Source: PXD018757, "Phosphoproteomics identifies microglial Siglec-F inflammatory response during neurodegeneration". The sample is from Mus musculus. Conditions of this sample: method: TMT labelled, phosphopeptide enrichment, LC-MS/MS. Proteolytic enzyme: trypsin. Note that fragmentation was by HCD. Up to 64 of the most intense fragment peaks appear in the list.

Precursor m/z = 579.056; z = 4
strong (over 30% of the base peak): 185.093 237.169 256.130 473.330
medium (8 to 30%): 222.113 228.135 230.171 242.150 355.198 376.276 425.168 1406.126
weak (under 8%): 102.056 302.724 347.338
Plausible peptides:
1. [Acetyl]-AAAVAAAGAGEPLS[Phospho]PEELLPK[TMT6plex]: 0.90
Molecular formula: C97[13C]4H167N23[15N]O35P
Theoretical neutral mass: 2312.1868 Da
Matched intensity: 89%
Bonds covered: 5 of 20
Residues the ladder does not order: A1-A2, A5-L19
Fragment annotation: 102.056 imm E; 185.093 b2; 228.135 a3; 230.171 whole tag; 237.169 y2++; 242.150 internal AAV; 256.130 b3; 355.198 b4; 376.276 y1; 473.330 y2